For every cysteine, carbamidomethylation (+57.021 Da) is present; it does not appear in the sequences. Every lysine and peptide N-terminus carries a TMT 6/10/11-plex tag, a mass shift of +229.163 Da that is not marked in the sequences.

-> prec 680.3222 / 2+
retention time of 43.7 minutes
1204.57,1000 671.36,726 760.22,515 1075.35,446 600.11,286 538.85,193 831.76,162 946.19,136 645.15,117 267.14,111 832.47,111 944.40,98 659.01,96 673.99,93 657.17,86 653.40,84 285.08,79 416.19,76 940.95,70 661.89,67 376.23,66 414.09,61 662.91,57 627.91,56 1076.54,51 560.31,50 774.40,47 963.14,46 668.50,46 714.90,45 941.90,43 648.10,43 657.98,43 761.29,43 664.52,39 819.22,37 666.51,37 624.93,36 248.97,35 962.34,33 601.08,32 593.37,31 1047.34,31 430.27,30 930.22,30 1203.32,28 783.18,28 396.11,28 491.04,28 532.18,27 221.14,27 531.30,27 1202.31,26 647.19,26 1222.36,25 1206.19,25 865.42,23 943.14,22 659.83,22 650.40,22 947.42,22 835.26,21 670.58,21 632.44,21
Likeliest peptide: SLTNDWEEH, very high, 99%
PTMs: only the fixed ones; Calculated mass: 1358.6305 Da; Mass error: -0.5 ppm; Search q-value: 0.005; Observed mass: 1358.630 Da
Matched peaks: 267.14 y2-H2O; 285.08 y2; 396.11 y3-H2O; 414.09 y3; 430.27 b2; 531.30 b3; 600.11 y4; 601.08 y4 isotope; 645.15 b4; 671.36 precursor-H2O 2+; 760.22 b5; 761.29 b5 isotope; 930.22 y7; 946.19 b6; 1075.35 b7; 1076.54 b7 isotope; 1204.57 b8

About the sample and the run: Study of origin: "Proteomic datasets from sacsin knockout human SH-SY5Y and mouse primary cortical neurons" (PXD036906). The sample derives from Mus musculus. Enzyme used for proteolysis: trypsin. Fragmentation | CID. Fragment tolerance: 0.5 m/z.